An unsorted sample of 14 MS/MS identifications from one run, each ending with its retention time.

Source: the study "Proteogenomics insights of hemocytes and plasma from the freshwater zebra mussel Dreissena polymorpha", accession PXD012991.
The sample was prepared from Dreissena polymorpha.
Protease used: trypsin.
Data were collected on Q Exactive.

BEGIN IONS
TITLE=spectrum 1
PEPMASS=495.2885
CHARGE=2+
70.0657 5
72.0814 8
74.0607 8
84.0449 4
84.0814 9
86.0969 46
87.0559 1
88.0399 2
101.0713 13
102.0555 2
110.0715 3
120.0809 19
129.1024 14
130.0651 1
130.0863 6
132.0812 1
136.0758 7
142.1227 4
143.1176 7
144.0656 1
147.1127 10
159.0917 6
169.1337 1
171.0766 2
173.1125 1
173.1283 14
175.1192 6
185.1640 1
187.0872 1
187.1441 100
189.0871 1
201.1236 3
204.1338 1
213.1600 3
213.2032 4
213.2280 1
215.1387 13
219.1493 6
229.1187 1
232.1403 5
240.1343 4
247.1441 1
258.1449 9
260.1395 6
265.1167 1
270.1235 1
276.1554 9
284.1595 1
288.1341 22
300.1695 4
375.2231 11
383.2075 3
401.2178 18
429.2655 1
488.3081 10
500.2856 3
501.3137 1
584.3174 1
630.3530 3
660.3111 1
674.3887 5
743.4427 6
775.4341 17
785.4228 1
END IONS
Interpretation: TLTWLVEK
Estimated confidence: very high, 99%
Identified fragments: 72.0814 Imm-V, 74.0607 a1, 84.0449 Imm-E-H2O, 84.0814 Imm-K-NH3, 86.0969 Imm-L/I, 102.0555 Imm-E, 129.1024 y1-H2O, 130.0863 y1-NH3, 147.1127 y1, 159.0917 Imm-W, 185.1640 internal LV-CO, 187.1441 a2, 201.1236 internal VE-CO, 213.1600 internal LV, 215.1387 b2, 229.1187 internal VE, 258.1449 y2-H2O, 260.1395 internal TW-CO, 270.1235 internal TW-H2O, 276.1554 y2, 288.1341 internal TW, 300.1695 internal WL, 375.2231 y3, 383.2075 internal LTW-H2O, 401.2178 internal LTW, 488.3081 y4, 500.2856 internal TWLV, 674.3887 y5, 775.4341 y6
RT: 62.6 min

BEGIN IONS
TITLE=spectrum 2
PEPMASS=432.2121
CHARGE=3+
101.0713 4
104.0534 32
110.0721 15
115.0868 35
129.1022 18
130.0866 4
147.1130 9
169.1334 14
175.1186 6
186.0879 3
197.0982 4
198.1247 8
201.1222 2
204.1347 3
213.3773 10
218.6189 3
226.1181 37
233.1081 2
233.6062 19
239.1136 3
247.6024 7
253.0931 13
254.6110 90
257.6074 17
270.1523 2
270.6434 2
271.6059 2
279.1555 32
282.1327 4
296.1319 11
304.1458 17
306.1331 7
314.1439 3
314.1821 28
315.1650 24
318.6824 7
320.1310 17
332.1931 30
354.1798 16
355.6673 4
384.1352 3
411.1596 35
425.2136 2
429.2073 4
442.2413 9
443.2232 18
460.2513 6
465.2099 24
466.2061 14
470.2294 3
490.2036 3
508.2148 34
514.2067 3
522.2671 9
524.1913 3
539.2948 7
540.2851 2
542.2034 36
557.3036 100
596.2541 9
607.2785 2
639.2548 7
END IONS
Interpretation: GTHDMPVPQQGK
Estimated confidence: very high, 99%
Identified fragments: 101.0713 Imm-Q, 104.0534 Imm-M, 110.0721 Imm-H, 129.1022 y1-H2O, 130.0866 y1-NH3, 147.1130 y1, 186.0879 internal QG, 198.1247 internal PQ-CO, 204.1347 y2, 226.1181 internal PQ, 239.1136 internal TH, 253.0931 internal HD, 270.6434 y5-NH3++, 271.6059 b5++, 279.1555 y5++, 296.1319 b3, 314.1439 internal QQG, 314.1821 y3-H2O, 315.1650 y3-NH3, 320.1310 b6++, 332.1931 y3, 354.1798 internal PQQ, 384.1352 internal HDM, 411.1596 b4, 442.2413 y4-H2O, 443.2232 y4-NH3, 460.2513 y4, 514.2067 a5, 524.1913 b5-H2O, 542.2034 b5, 557.3036 y5, 639.2548 b6
RT: 21.4 min

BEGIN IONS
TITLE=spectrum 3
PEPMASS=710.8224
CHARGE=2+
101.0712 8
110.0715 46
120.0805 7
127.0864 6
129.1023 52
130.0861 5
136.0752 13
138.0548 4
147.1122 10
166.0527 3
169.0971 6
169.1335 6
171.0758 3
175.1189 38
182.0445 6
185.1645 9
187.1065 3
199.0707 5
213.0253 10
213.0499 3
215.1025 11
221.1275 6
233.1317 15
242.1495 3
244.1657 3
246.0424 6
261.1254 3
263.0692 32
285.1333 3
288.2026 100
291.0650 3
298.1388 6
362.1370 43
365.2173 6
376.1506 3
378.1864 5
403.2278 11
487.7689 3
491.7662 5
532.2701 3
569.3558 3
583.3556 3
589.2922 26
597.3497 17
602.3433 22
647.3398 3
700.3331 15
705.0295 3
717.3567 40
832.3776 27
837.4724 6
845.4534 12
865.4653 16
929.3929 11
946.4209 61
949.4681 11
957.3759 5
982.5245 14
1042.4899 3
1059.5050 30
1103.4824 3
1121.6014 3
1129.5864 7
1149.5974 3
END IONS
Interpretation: VDM[Oxidation]INDQGEDIR
Estimated confidence: very high, 99%
Identified fragments: 101.0712 Imm-Q, 175.1189 y1, 187.1065 a2, 215.1025 b2, 233.1317 internal M[Oxidation]I-CO, 261.1254 internal M[Oxidation]I, 263.0692 internal DM[Oxidation], 288.2026 y2, 298.1388 b3-CH4SO, 362.1370 b3, 376.1506 internal DM[Oxidation]I, 403.2278 y3, 532.2701 y4, 589.2922 y5, 717.3567 y6, 832.3776 y7, 929.3929 y8-NH3, 946.4209 y8, 1059.5050 y9
RT: 33.6 min

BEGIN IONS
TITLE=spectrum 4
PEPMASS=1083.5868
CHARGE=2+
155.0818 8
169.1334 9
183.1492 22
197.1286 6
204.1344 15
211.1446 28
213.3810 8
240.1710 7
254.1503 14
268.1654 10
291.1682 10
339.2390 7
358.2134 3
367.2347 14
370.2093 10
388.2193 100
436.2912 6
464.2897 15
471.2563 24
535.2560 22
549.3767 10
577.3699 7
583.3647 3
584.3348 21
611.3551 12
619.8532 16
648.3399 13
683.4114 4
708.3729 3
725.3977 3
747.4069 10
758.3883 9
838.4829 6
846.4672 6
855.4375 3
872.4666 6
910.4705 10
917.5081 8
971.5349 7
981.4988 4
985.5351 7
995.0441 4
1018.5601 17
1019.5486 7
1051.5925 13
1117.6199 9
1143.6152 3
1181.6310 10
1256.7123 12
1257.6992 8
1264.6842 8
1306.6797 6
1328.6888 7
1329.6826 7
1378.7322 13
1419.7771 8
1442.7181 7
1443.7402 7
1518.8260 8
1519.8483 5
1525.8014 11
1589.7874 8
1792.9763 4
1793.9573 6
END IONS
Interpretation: IPVGPIFNFVTAYVIM[Oxidation]PSGK
Estimated confidence: very high, 99%
Identified fragments: 155.0818 internal GP, 169.1334 internal PV-CO, 183.1492 a2, 197.1286 internal PV, 204.1344 y2, 211.1446 b2, 254.1503 internal PVG, 268.1654 internal GPI, 291.1682 y3, 339.2390 a4, 358.2134 internal PIF, 367.2347 b4, 370.2093 y4-H2O, 388.2193 y4, 436.2912 a5, 464.2897 b5, 471.2563 y5-CH4SO, 535.2560 y5, 549.3767 a6, 577.3699 b6, 611.3551 internal PVGPIF, 648.3399 y6, 683.4114 y7-CH4SO, 747.4069 y7, 838.4829 b8, 846.4672 y8-CH4SO, 910.4705 y8, 917.5081 y9-CH4SO, 981.4988 y9, 985.5351 b9, 1018.5601 y10-CH4SO, 1051.5925 prec-CH4SO++, 1117.6199 y11-CH4SO, 1181.6310 y11, 1256.7123 b12, 1328.6888 y12, 1329.6826 y12 isotope, 1378.7322 y13-CH4SO, 1419.7771 b13, 1442.7181 y13, 1518.8260 b14, 1525.8014 y14-CH4SO, 1589.7874 y14, 1792.9763 y17-CH4SO
RT: 89.8 min

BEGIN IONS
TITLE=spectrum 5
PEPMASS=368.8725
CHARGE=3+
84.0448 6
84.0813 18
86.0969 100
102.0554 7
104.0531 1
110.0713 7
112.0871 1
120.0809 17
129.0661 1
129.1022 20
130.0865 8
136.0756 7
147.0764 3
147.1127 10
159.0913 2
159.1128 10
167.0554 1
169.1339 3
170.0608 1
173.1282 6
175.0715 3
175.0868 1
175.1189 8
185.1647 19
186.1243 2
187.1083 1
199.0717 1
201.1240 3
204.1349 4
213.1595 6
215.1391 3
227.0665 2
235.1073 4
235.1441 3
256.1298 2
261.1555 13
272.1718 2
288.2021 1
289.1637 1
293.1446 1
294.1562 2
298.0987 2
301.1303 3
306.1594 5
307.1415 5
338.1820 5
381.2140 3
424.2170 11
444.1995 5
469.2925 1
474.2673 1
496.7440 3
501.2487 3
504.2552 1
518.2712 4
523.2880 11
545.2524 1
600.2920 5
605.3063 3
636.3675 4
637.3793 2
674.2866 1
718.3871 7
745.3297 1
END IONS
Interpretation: ISSVSIHYAK
Estimated confidence: very high, 98%
Identified fragments: 84.0813 Imm-K-NH3, 86.0969 Imm-L/I, 110.0713 Imm-H, 129.1022 y1-H2O, 130.0865 y1-NH3, 136.0756 Imm-Y, 147.1127 y1, 173.1282 a2, 201.1240 b2, 338.1820 internal SIH, 381.2140 y3, 501.2487 y4-NH3, 518.2712 y4, 718.3871 y6
RT: 30.0 min

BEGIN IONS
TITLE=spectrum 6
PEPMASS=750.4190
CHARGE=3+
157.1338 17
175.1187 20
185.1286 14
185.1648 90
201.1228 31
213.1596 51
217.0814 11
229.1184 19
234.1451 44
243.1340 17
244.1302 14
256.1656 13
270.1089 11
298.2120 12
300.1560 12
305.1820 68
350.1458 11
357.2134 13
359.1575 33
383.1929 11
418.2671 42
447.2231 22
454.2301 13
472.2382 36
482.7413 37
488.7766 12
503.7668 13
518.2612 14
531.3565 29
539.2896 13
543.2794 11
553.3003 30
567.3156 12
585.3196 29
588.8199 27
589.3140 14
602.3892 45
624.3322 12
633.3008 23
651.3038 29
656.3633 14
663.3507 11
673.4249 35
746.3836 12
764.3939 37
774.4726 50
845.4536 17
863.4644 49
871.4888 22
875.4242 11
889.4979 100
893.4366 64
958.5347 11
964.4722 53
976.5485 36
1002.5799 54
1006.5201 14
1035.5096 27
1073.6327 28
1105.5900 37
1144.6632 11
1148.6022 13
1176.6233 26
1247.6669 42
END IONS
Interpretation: VLPDHTSLLEAALDTAALIASK
Estimated confidence: very high, 99%
Identified fragments: 157.1338 internal AL-CO, 185.1286 internal AL, 185.1648 a2, 201.1228 y4-NH3++, 213.1596 b2, 217.0814 internal DT, 229.1184 internal LD, 234.1451 y2, 243.1340 internal LE, 244.1302 internal TAA, 256.1656 internal AAL, 298.2120 internal ALI, 300.1560 internal ALD, 305.1820 y3, 350.1458 internal PDH, 357.2134 internal TAAL, 359.1575 internal DTAA, 418.2671 y4, 488.7766 b9++, 531.3565 y5, 553.3003 b10++, 588.8199 b11++, 602.3892 y6, 624.3322 b12++, 663.3507 b6, 673.4249 y7, 774.4726 y8, 845.4536 b8-H2O, 863.4644 b8, 871.4888 y9-H2O, 889.4979 y9, 958.5347 b9-H2O, 976.5485 b9, 1002.5799 y10, 1073.6327 y11, 1105.5900 b10, 1144.6632 y12, 1176.6233 b11, 1247.6669 b12
RT: 89.5 min

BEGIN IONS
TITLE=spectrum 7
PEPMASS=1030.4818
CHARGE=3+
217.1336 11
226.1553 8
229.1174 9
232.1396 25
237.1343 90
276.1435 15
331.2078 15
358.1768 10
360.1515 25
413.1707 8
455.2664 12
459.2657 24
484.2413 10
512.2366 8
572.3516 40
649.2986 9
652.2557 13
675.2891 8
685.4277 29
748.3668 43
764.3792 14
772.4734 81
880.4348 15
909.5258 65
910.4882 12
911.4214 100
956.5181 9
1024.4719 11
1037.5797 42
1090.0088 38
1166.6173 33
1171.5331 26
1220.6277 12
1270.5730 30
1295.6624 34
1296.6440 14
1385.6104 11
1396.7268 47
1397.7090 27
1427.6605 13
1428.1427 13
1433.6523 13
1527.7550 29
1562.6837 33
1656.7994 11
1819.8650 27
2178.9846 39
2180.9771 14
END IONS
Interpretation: HVGPEEVYPFDYEMTEEQHSILQVGR
Estimated confidence: very high, 99%
Identified fragments: 229.1174 internal EV, 232.1396 y2, 237.1343 b2, 276.1435 b3-H2O, 331.2078 y3, 455.2664 y8++, 459.2657 y4, 572.3516 y5, 649.2986 b6, 652.2557 internal PFDYE, 685.4277 y6, 748.3668 b7, 764.3792 y13++, 772.4734 y7, 909.5258 y8, 911.4214 b8, 1024.4719 prec-H2O+++, 1037.5797 y9, 1090.0088 y18++, 1166.6173 y10, 1171.5331 y19++, 1270.5730 b11, 1295.6624 y11, 1396.7268 y12, 1433.6523 b12, 1527.7550 y13, 1562.6837 b13, 1656.7994 y14, 1819.8650 y15, 2178.9846 y18
RT: 72.6 min

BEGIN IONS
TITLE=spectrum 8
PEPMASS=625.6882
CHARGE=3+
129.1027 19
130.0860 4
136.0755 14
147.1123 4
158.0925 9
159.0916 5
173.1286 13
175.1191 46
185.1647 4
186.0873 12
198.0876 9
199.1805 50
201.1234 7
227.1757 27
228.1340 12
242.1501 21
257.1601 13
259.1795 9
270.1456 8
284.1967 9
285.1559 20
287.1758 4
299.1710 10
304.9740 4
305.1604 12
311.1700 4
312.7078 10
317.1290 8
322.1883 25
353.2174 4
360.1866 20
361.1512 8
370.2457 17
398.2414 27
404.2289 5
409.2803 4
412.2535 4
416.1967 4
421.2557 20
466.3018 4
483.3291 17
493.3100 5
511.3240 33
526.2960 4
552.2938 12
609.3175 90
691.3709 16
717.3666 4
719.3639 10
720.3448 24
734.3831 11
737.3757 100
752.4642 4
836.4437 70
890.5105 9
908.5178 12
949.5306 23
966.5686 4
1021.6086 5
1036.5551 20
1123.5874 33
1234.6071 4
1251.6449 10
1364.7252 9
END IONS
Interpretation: ILGAGVLQSSLVQGMVFR
Estimated confidence: very high, 99%
Identified fragments: 158.0925 y1-NH3, 173.1286 internal SL-CO, 175.1191 y1, 186.0873 internal QG, 199.1805 a2, 201.1234 internal SL, 227.1757 b2, 228.1340 internal VQ, 242.1501 internal LQ, 284.1967 b3, 285.1559 internal VQG, 299.1710 internal LGAG, 305.1604 y5++, 317.1290 internal QGM, 322.1883 y2, 398.2414 internal GVLQ, 404.2289 y3-NH3, 412.2535 b5, 416.1967 internal VQGM, 421.2557 y3, 483.3291 a6, 493.3100 b6-H2O, 511.3240 b6, 552.2938 y4, 609.3175 y5, 720.3448 y6-NH3, 737.3757 y6, 752.4642 b8, 836.4437 y7, 908.5178 b10-H2O, 949.5306 y8, 1021.6086 b11-H2O, 1036.5551 y9, 1123.5874 y10, 1234.6071 y11-NH3, 1251.6449 y11, 1364.7252 y12
RT: 82.9 min

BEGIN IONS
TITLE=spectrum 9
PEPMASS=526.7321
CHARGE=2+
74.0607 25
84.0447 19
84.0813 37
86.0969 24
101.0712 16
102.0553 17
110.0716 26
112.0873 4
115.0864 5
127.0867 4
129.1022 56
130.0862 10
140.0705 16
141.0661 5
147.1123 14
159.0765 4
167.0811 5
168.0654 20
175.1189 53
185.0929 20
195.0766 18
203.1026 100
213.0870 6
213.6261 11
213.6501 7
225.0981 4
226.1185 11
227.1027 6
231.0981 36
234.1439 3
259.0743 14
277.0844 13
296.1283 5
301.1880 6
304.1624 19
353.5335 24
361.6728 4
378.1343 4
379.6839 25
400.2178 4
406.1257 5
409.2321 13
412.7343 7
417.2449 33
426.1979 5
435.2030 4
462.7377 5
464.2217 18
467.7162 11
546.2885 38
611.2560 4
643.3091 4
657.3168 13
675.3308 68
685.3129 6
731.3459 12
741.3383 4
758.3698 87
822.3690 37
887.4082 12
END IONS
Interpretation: TEM[Oxidation]EELER
Estimated confidence: very high, 99%
Identified fragments: 74.0607 a1, 84.0447 Imm-E-H2O, 86.0969 Imm-L/I, 102.0553 Imm-E, 112.0873 Imm-R-NH3, 175.1189 y1, 203.1026 a2, 213.0870 b2-H2O, 231.0981 b2, 259.0743 internal EM[Oxidation]-H2O, 277.0844 internal EM[Oxidation], 304.1624 y2, 378.1343 b3, 400.2178 y3-NH3, 406.1257 internal EM[Oxidation]E, 417.2449 y3, 546.2885 y4, 657.3168 y5-H2O, 675.3308 y5, 758.3698 y6-CH4SO, 822.3690 y6, 887.4082 y7-CH4SO
RT: 21.4 min

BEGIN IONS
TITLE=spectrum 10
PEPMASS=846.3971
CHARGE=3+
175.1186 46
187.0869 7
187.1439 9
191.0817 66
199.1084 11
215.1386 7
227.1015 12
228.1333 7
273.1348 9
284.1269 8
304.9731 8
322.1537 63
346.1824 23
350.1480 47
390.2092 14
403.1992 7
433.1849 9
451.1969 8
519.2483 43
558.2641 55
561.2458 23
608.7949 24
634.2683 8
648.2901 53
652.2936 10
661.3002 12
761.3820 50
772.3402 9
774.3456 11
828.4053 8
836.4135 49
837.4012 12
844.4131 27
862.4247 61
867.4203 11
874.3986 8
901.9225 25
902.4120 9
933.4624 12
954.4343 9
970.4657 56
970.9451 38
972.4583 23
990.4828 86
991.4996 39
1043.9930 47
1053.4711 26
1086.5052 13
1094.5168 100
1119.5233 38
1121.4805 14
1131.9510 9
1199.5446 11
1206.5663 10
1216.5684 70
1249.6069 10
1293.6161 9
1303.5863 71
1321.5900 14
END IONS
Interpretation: YWTFHDRDISPEGATLEETNR
Estimated confidence: very high, 99%
Identified fragments: 175.1186 y1, 187.1439 internal TL-CO, 199.1084 internal PE-CO, 215.1386 internal TL, 227.1015 internal PE, 322.1537 a2, 350.1480 b2, 390.2092 y3, 433.1849 b3-H2O, 451.1969 b3, 519.2483 y4, 561.2458 b8++, 608.7949 y11++, 648.2901 y5, 652.2936 b10-H2O++, 661.3002 b10++, 761.3820 y6, 774.3456 b12++, 844.4131 y15++, 862.4247 y7, 901.9225 y16++, 933.4624 y8, 970.4657 y17++, 972.4583 y9-H2O, 990.4828 y9, 1043.9930 y18++, 1094.5168 y19++, 1119.5233 y10, 1121.4805 b8, 1199.5446 y11-NH3, 1216.5684 y11, 1303.5863 b10-H2O, 1321.5900 b10
RT: 55.2 min

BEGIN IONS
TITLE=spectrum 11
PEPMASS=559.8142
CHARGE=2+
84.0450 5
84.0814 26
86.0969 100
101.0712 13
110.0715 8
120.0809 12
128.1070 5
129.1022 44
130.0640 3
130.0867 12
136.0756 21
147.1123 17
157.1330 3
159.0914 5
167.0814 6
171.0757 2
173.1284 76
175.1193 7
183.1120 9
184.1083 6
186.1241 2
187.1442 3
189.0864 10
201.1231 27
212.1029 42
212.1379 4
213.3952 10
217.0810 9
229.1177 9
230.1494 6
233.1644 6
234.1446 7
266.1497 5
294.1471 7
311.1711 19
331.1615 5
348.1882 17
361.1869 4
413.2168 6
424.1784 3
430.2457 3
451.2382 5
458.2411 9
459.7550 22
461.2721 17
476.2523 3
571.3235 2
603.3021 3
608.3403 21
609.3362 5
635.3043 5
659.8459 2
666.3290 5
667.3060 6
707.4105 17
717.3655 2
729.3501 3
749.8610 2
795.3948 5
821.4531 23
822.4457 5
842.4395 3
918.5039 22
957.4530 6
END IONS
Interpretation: TVPNVFINSK
Estimated confidence: very high, 99%
Identified fragments: 84.0814 Imm-K-NH3, 86.0969 Imm-L/I, 120.0809 Imm-F, 129.1022 y1-H2O, 130.0867 y1-NH3, 147.1123 y1, 173.1284 a2, 183.1120 b2-H2O, 184.1083 internal PN-CO, 201.1231 b2, 212.1029 internal PN, 234.1446 y2, 311.1711 internal VPN, 331.1615 y3-NH3, 348.1882 y3, 361.1869 internal NVF, 451.2382 y8-NH3++, 458.2411 internal PNVF, 459.7550 y8++, 461.2721 y4, 571.3235 internal PNVFI, 608.3403 y5, 707.4105 y6, 821.4531 y7, 918.5039 y8
RT: 52.1 min

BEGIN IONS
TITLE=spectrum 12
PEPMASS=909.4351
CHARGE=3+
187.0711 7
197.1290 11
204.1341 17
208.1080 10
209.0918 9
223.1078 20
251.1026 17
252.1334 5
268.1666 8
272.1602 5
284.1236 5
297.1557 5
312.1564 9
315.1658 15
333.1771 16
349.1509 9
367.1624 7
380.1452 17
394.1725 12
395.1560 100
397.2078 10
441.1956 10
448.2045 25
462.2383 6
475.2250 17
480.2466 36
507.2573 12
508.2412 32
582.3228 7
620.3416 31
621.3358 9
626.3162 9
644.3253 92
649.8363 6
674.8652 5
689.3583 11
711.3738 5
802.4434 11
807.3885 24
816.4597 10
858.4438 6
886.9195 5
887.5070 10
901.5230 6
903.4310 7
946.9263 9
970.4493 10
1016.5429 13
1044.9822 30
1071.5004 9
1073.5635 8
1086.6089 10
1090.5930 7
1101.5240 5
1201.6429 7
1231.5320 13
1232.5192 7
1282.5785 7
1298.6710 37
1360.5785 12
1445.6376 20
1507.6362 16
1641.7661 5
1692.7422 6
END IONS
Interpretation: QPADIIPVAEGKFEC[Carbamidomethyl]TYYPVDEGK
Estimated confidence: very high, 99%
Identified fragments: 187.0711 internal AD, 197.1290 internal PV, 204.1341 y2, 208.1080 b2-H2O, 209.0918 b2-NH3, 268.1666 internal PVA, 284.1236 internal PAD, 297.1557 b3, 312.1564 internal PVD, 315.1658 y3-H2O, 333.1771 y3, 394.1725 b4-H2O, 395.1560 b4-NH3, 397.2078 internal PADI, 441.1956 internal PVDE, 448.2045 y4, 462.2383 internal EGKF, 507.2573 b5-H2O, 508.2412 b5-NH3, 582.3228 internal PVAEGK, 620.3416 b6-H2O, 626.3162 y6-H2O, 644.3253 y6, 674.8652 b13-H2O++, 807.3885 y7, 816.4597 b8-H2O, 887.5070 b9-H2O, 903.4310 prec-H2O+++, 946.9263 y16++, 970.4493 y8, 1016.5429 b10-H2O, 1044.9822 y18++, 1071.5004 y9, 1073.5635 b11-H2O, 1101.5240 y19++, 1231.5320 y10, 1360.5785 y11, 1507.6362 y12
RT: 71.5 min

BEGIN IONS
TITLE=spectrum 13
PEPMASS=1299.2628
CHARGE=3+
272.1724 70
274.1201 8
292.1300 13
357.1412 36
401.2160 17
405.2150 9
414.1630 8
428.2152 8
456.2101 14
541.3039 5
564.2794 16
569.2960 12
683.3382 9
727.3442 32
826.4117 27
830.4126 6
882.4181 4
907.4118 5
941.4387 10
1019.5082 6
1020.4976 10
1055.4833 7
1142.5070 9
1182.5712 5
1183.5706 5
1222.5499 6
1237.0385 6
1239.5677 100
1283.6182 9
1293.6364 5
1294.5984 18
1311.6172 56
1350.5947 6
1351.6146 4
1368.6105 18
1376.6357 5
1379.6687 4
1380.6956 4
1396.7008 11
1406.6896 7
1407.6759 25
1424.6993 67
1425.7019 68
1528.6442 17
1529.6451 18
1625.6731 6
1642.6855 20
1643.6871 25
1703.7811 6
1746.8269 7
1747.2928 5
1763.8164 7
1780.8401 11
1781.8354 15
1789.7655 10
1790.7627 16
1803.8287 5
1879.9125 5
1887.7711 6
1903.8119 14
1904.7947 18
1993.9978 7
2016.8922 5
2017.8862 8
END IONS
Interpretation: QYISWANRYEIPSGDVLNFNC[Carbamidomethyl]EPSNDVYYEPR
Estimated confidence: very high, 99%
Identified fragments: 272.1724 y2, 274.1201 b2-H2O, 292.1300 b2, 357.1412 internal PSGD, 401.2160 y3, 405.2150 b3, 414.1630 internal PSND, 456.2101 internal PSGDV, 564.2794 y4, 569.2960 internal PSGDVL, 727.3442 y5, 826.4117 y6, 941.4387 y7, 1019.5082 b8, 1055.4833 y8, 1142.5070 y9, 1182.5712 b9, 1183.5706 b9 isotope, 1222.5499 y10-NH3, 1239.5677 y10, 1283.6182 a10, 1294.5984 b10-NH3, 1311.6172 b10, 1350.5947 y11-H2O, 1368.6105 y11, 1396.7008 a11, 1406.6896 b11-H2O, 1407.6759 b11-NH3, 1424.6993 b11, 1425.7019 b11 isotope, 1528.6442 y12, 1529.6451 y12 isotope, 1625.6731 y13-NH3, 1642.6855 y13, 1643.6871 y13 isotope, 1763.8164 b15-NH3, 1780.8401 b15, 1781.8354 b15 isotope, 1789.7655 y14, 1790.7627 y14 isotope, 1879.9125 b16, 1903.8119 y15, 2016.8922 y16, 2017.8862 y16 isotope
RT: 77.5 min

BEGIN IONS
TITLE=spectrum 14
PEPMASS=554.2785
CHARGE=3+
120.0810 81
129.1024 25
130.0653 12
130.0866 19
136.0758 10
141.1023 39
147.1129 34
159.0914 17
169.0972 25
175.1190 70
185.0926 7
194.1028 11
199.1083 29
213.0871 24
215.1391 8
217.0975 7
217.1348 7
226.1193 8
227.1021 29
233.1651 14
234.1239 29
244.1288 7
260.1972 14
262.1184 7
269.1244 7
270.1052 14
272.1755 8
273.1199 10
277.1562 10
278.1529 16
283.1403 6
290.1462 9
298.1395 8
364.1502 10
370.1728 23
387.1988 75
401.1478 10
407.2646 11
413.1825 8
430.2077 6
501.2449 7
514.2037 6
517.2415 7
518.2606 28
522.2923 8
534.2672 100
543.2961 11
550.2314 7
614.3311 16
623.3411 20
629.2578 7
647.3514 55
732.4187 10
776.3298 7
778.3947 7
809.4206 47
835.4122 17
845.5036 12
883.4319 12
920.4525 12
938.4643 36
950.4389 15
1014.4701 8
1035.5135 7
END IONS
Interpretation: DKWLAPDGMIFPDR
Estimated confidence: very high, 98%
Identified fragments: 120.0810 Imm-F, 141.1023 internal AP-CO, 159.0914 Imm-W, 169.0972 internal AP, 175.1190 y1, 185.0926 internal PD-CO, 194.1028 y3++, 213.0871 internal PD, 226.1193 b2-H2O, 227.1021 b2-NH3, 244.1288 b2, 273.1199 y2-NH3, 290.1462 y2, 370.1728 y3-NH3, 387.1988 y3, 401.1478 internal PDGM, 413.1825 b3-NH3, 430.2077 b3, 517.2415 y4-NH3, 534.2672 y4, 543.2961 b4, 614.3311 b5, 647.3514 y5, 778.3947 y6, 835.4122 y7, 883.4319 b8, 950.4389 y8, 1014.4701 b9
RT: 73.5 min